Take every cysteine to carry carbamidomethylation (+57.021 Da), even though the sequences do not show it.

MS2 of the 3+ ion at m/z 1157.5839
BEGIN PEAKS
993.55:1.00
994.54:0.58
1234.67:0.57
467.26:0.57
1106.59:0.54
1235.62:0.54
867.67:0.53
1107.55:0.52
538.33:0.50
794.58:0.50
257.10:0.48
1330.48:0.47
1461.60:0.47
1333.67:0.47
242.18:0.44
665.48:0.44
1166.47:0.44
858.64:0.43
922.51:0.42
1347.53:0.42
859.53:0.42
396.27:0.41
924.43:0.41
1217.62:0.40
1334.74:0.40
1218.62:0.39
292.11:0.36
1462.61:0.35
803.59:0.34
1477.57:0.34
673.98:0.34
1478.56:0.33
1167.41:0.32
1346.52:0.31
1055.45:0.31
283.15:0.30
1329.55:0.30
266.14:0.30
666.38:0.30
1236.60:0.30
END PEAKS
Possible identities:
1. QLQEQHYQQYMQQLYQVQLAQQQAALQK[+8.0142] (confidence 99%)
Modifications: a heavy SILAC label on K28 | Theoretical neutral mass: 3469.7292 Da | Matched intensity: 65% | Source protein: Golgi resident protein GCP60 (ACBD3, Q9H3P7) | Species: Homo sapiens | Order not shown by the fragments: Q1-L2, Q3-Q8, Q9-Y10, Y15-Q16, Q27-K28
Fragment matches: b2 242.18 | y2 283.15 | y3 396.27 | y4 467.26 | y5 538.33 | y6 666.38 | b10²⁺ 673.98 | y7 794.58 | b12²⁺ 803.59 | b13²⁺ 867.67 | y8 922.51 | b14²⁺ 924.43 | y9 993.55 | y9 isotope 994.54 | b8 1055.45 | y10 1106.59 | b9-NH3 1166.47 | b9-NH3 isotope 1167.41 | y11 1234.67 | y11 isotope 1235.62 | y12 1333.67 | y12 isotope 1334.74 | b10 1346.52 | b11 1477.57 | b11 isotope 1478.56

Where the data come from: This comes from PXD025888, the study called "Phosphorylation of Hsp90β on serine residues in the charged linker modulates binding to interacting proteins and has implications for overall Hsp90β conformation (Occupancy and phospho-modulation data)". The sample is from Homo sapiens. Source instrument: Orbitrap Fusion. Expect fragment mass errors of up to 0.5 m/z.